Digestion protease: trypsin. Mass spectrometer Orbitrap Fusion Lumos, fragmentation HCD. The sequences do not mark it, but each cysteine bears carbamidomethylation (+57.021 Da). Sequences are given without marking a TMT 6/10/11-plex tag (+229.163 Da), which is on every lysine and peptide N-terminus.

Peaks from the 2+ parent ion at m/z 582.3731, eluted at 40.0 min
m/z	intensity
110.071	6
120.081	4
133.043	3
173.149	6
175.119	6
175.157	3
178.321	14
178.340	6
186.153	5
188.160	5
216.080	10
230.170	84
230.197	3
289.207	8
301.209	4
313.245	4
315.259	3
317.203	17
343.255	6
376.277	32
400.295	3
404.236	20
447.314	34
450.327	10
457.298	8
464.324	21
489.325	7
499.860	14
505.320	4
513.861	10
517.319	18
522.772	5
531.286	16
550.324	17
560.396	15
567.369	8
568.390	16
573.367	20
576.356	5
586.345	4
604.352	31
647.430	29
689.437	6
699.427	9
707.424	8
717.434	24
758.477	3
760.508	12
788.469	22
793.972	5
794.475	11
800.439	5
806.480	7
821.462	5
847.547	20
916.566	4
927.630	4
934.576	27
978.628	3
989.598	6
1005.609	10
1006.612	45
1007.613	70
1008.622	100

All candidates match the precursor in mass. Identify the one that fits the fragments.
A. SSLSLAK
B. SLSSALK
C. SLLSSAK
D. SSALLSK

Best fit: A

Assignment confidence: almost certain, 99%
Ions assigned:
| m/z | ion |
|---|---|
| 230.170 | cleaved tag |
| 289.207 | a1 |
| 317.203 | b1 |
| 376.277 | y1 |
| 404.236 | b2 |
| 447.314 | y2 |
| 489.325 | a3 |
| 517.319 | b3 |
| 560.396 | y3 |
| 573.367 | precursor-H2O^2+ |
| 576.356 | a4 |
| 586.345 | b4-H2O |
| 604.352 | b4 |
| 647.430 | y4 |
| 689.437 | a5 |
| 699.427 | b5-H2O |
| 717.434 | b5 |
| 760.508 | y5 |
| 788.469 | b6 |
| 847.547 | y6 |